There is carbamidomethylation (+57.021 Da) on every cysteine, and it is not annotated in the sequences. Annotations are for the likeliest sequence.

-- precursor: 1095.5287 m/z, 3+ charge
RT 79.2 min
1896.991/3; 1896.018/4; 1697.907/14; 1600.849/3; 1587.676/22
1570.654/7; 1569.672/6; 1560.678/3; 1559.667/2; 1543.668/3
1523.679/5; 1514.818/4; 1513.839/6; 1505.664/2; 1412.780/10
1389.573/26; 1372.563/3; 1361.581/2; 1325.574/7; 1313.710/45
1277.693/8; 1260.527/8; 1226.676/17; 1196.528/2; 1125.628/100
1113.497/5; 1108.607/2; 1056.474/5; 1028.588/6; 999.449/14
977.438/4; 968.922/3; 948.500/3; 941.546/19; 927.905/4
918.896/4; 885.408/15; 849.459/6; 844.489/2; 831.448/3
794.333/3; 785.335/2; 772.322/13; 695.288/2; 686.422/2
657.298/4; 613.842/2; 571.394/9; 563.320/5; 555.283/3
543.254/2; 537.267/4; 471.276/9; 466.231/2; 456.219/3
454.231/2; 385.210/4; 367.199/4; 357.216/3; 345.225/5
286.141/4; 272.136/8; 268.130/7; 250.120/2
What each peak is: 1125.628 y11; 1313.710 y13; 1389.573 b13; 1587.676 b15; 941.546 y9; 1226.676 y12; 885.408 b8; 999.449 b9; 1697.907 y17; 772.322 b7; 1412.780 y14; 471.276 y9^2; 571.394 y5; 272.136 b2; 1260.527 b12; 1325.574 b13-CH4SO; 268.130 int TPS-H2O; 1570.654 b15-NH3; 849.459 y17^2; 1028.588 y10; 1569.672 b15-H2O; 1513.839 y15; 1523.679 b15-CH4SO; 345.225 y3; 563.320 y11^2; 1113.497 b11; 1056.474 b10; 927.905 b18-H2O^2; 385.210 int PSTV; 1896.018 y19; 977.438 b19-H2O^2; 286.141 int TPS; 657.298 b6; 1600.849 y16; 794.333 b15^2; 456.219 b4; 1372.563 b13-NH3; 948.500 y19^2; 1196.528 b12-CH4SO; 1361.581 a13; 543.254 b5; 613.842 y12^2; 785.335 b15-H2O^2; 686.422 y6; 1108.607 y11-NH3; 844.489 y8; 695.288 b13^2
Matches:
#1 RDPSSNDINGGM(ox)EPTPSTVSTPSPSADLLGLR - very strong
Monoisotopic mass: 3283.5627 Da
Precursor error: +0.5 ppm
Share of listed intensity explained: 89%
Bond coverage: 24 of 31
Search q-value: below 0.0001
Order not shown by the fragments: R1-D2, P3-S4, P14-T15, S25-A26, G30-R32

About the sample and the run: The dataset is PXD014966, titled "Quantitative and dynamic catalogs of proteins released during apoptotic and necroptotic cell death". The sample was obtained from Homo sapiens. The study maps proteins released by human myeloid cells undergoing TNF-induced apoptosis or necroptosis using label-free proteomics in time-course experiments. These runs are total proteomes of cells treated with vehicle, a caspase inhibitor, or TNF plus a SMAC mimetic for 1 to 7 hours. The sample: time: 7 h; method: label-free. For digestion, trypsin was used. How were the ions fragmented? By HCD.